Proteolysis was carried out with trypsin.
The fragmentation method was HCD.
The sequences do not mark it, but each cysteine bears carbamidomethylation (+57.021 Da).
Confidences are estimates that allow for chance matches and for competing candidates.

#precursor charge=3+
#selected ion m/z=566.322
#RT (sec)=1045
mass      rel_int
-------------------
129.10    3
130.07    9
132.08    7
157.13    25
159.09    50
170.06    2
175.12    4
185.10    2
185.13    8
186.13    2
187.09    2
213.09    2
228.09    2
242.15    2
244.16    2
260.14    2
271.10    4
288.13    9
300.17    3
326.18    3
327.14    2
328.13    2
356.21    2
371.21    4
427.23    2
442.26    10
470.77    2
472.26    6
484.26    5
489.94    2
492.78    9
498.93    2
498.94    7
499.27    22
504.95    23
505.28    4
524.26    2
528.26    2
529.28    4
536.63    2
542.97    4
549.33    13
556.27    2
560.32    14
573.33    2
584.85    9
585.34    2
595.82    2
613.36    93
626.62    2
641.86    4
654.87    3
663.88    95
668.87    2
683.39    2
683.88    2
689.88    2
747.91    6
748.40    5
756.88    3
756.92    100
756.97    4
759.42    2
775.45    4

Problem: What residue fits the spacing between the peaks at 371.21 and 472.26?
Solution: It works out to 101.05, which fits threonine (T) (residue mass 101.05).

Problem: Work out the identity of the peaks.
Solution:
175.12: y1 +R
573.33: y5
442.26: y8^2 +PGR
492.78: y9^2 +T
549.33: y10^2 +L
584.85: y11^2 +A
613.36: y12^2 +G
663.88: y13^2 +T
756.92: y14^2 +W
504.95: y14^3
185.13: b2 +AL
371.21: b3 +W
472.26: b4 +T
529.28: b5 +G
654.87: y13-H2O^2
747.91: y14-H2O^2
748.40: y14-NH3^2
157.13: a2
560.32: prec-H2O^3
242.15: internal-GAL
260.14: internal-WT-CO
288.13: internal-WT
300.17: internal-LW
159.09: immonium W

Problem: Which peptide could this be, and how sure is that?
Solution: ALWTGALTPGRDAVLR (99%)